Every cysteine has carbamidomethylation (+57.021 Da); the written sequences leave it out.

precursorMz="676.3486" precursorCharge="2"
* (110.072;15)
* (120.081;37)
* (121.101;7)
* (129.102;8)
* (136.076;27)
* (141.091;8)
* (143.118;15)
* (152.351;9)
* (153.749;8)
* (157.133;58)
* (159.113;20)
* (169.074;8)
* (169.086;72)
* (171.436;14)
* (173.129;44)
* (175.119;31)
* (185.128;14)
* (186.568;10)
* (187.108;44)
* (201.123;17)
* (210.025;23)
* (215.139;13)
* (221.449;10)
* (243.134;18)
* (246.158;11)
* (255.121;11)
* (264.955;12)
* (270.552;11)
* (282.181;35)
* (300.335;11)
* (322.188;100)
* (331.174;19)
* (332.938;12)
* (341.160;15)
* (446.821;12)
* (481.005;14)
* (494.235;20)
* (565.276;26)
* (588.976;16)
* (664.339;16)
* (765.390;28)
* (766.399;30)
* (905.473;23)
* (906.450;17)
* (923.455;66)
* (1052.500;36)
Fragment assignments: 175.119 (y1), 322.188 (y2), 494.235 (y4), 565.276 (y5), 664.339 (y6), 765.390 (y7), 923.455 (y9), 1052.500 (y10), 187.108 (b2), 282.181 (b3-H2O), 159.113 (a2), 173.129 (int. SI-CO), 201.123 (int. SI), 215.139 (int. IE-CO), 243.134 (int. IE), 120.081 (F immonium)
Peptide: VSIESATVAGDFR
Confidence in the match: near certain, 99%
Theoretical neutral mass: 1350.6779 Da | Precursor error: +3.5 ppm | Intensity explained: 51% | Bonds covered: 9 of 12 | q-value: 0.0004 | Protein: Modulator of DNA gyrase (Synpcc7942_1289, Q31NQ0) | Location: 400-412 | Observed mass: 1350.683 Da | Order taken from the database: V1-S2, S5-A6, G10-D11

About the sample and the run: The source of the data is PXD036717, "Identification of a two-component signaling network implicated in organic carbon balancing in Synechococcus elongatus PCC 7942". The sample material stems from Synechococcus elongatus PCC 7942 = FACHB-805. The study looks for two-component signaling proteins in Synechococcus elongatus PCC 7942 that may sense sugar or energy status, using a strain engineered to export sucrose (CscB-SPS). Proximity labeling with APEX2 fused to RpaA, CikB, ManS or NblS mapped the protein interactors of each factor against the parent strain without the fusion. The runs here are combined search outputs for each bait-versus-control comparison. The enzyme used for digestion was trypsin. The instrument in this experiment was Q Exactive. Peaks come from MaxQuant's processed lists, in which most multiply charged fragments are given as 1+.